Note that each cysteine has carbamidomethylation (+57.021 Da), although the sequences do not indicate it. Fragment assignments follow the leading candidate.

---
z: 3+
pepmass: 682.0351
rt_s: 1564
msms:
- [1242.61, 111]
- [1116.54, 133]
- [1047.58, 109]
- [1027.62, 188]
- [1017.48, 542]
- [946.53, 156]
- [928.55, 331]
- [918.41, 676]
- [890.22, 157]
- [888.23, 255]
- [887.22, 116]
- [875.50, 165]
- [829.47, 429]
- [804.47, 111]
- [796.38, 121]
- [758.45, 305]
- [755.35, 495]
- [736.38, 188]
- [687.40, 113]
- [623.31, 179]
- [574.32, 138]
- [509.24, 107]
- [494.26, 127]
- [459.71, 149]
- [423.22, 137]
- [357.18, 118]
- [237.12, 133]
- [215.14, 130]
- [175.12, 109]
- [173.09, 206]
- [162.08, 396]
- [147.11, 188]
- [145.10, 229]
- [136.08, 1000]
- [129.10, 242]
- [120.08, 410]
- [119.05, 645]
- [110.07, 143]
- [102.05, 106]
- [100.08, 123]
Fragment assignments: 102.05 = imm. E; 110.07 = imm. H; 120.08 = imm. F; 129.10 = y1-H2O; 136.08 = imm. Y; 147.11 = y1; 357.18 = internal LNE; 459.71 = b8^2; 509.24 = b9^2; 574.32 = y5; 687.40 = y6; 755.35 = b7; 758.45 = y7; 829.47 = y8; 918.41 = b8; 928.55 = y9; 1017.48 = b9; 1027.62 = y10; 1116.54 = b10
Top candidate: HFEVNAGYVVVAALNELAK (99%)
Chemical formula: C94H146N24O27
Monoisotopic mass: 2043.0789 Da
Precursor error: +2.2 ppm
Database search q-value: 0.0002
Taxon: Vibrio cholerae
Precursor neutral mass: 2043.083 Da
Residues whose order the peaks leave open: H1-G7, N15-A18

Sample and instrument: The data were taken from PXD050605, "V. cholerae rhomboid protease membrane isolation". Species: Vibrio cholerae O1 biovar El Tor str. N16961. Conditions of this sample: strain: N16961; material: membrane fraction; fraction: gel band 10. Peptides were generated by digestion with trypsin. What were the spectra measured on? Orbitrap Fusion Lumos.